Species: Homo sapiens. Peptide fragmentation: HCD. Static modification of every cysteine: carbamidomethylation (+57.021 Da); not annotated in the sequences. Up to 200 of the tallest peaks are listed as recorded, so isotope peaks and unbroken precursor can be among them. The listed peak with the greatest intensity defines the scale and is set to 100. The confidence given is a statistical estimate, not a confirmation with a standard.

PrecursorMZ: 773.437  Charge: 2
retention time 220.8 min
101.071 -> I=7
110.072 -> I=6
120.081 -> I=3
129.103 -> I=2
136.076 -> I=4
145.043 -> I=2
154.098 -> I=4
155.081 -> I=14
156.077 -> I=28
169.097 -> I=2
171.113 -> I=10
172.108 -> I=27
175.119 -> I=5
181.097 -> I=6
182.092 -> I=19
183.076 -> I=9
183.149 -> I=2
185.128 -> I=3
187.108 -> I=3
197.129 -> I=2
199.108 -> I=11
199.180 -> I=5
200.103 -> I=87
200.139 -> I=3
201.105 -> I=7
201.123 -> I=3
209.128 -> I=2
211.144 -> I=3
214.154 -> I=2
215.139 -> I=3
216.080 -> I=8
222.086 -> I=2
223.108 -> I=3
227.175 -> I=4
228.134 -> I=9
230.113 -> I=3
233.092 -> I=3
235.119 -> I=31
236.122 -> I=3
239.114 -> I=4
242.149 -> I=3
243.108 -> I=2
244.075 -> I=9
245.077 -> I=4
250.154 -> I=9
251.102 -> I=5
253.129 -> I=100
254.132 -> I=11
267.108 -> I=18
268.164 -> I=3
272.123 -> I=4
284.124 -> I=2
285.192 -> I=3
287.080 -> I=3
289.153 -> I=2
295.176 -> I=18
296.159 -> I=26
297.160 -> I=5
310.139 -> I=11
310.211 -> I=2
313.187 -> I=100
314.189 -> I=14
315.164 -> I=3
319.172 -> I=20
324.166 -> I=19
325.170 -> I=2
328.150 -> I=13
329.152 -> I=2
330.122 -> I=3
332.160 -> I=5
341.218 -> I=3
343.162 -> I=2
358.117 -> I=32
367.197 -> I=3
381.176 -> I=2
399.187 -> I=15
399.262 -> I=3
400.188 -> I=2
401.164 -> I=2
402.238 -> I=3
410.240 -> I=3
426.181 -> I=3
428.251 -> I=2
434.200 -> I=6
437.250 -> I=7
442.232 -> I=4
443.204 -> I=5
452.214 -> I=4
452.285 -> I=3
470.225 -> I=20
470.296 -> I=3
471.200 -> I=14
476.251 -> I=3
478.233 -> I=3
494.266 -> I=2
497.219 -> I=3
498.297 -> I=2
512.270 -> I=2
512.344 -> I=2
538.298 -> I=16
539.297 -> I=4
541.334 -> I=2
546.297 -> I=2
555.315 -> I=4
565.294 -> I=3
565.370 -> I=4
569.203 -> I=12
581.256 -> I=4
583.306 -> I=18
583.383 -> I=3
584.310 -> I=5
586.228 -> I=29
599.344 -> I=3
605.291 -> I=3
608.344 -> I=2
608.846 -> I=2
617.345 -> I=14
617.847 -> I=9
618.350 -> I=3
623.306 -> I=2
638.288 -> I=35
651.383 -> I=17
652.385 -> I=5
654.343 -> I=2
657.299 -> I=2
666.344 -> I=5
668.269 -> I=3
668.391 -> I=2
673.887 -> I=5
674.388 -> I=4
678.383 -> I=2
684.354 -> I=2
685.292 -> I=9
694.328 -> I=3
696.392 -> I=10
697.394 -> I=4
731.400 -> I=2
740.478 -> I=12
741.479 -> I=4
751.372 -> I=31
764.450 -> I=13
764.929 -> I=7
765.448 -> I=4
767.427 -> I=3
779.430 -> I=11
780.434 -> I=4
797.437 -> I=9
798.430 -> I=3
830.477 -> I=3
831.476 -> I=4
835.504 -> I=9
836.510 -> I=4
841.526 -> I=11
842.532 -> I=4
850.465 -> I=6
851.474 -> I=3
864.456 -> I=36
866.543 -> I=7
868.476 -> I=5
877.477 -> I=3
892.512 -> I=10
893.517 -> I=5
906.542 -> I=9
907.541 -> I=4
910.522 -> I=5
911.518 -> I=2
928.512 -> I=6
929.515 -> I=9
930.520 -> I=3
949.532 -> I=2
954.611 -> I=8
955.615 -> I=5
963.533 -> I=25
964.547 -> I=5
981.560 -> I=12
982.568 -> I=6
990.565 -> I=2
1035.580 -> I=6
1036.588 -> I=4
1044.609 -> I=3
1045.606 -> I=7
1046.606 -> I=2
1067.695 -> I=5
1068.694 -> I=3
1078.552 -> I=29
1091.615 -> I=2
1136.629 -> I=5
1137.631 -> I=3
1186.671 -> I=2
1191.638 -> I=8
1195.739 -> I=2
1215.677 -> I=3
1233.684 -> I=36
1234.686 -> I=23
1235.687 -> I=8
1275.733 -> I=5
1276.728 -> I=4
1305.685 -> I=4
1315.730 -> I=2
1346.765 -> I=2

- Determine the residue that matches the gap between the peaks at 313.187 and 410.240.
  Peak-to-peak difference 97.053; matches proline (P), residue mass 97.053.

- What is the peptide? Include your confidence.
  QALPTEAAILTLAPH (0.99)

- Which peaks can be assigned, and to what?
  y1+ = 156.077 | y2+ = 253.129 | y3+ = 324.166 | y4+ = 437.250 | y5+ = 538.298 | y6+ = 651.383 | y8+ = 835.504 | y9+ = 906.542 | y10+ = 1035.580 | y11+ = 1136.629 | y12+ = 1233.684 | y12++ = 617.345 | y13+ = 1346.765 | y13++ = 673.887 | b2+ = 200.103 | b3+ = 313.187 | b4+ = 410.240 | y2-H2O+ = 235.119 | y12-H2O+ = 1215.677 | y12-H2O++ = 608.344 | b2-H2O+ = 182.092 | b2-NH3+ = 183.076 | b3-H2O+ = 295.176 | b3-NH3+ = 296.159 | b6-NH3+ = 623.306 | b9-H2O+ = 877.477 | b10-H2O+ = 990.565 | b11-H2O+ = 1091.615 | b13-H2O+ = 1275.733 | a1+ = 101.071 | a2+ = 172.108 | a3+ = 285.192 | internal AP = 169.097 | internal PT-CO = 171.113 | internal PT-H2O = 181.097 | internal LP-CO = 183.149 | internal AL = 185.128 | internal LT-H2O = 197.129 | internal PT = 199.108 | internal IL-CO = 199.180 | internal LP = 211.144 | internal LT = 215.139 | internal IL = 227.175 | internal EAA = 272.123 | internal PTE-H2O = 310.139 | internal PTE = 328.150 | internal PTEA = 399.187 | internal AILT = 399.262 | internal PTEAA = 470.225 | internal PTEAAI = 583.306 | immonium H = 110.072 | b2+ iso1 = 201.105 | y2-H2O+ iso1 = 236.122 | y2+ iso1 = 254.132 | b3-NH3+ iso1 = 297.160 | b3+ iso1 = 314.189 | y3+ iso1 = 325.170 | internal PTE iso1 = 329.152 | internal PTEA iso1 = 400.188 | y5+ iso1 = 539.297 | internal PTEAAI iso1 = 584.310 | y12-H2O++ iso1 = 608.846 | y12++ iso1 = 617.847 | y12++ iso2 = 618.350 | y6+ iso1 = 652.385 | y13++ iso1 = 674.388 | y8+ iso1 = 836.510 | y9+ iso1 = 907.541 | y10+ iso1 = 1036.588 | y11+ iso1 = 1137.631 | y12+ iso1 = 1234.686 | y12+ iso2 = 1235.687 | b13-H2O+ iso1 = 1276.728

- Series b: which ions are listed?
  b2, b3 and b4.

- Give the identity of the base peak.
  m/z 253.129 represents y2+, namely the last 2 residues (PH), charge 1+.

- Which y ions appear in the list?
  y1, y2, y3, y4, y5, y6, y8, y9, y10, y11, y12 and y13.

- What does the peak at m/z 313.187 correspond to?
  m/z 313.187 is identified as b3+, representing the first 3 residues (QAL), charge 1+.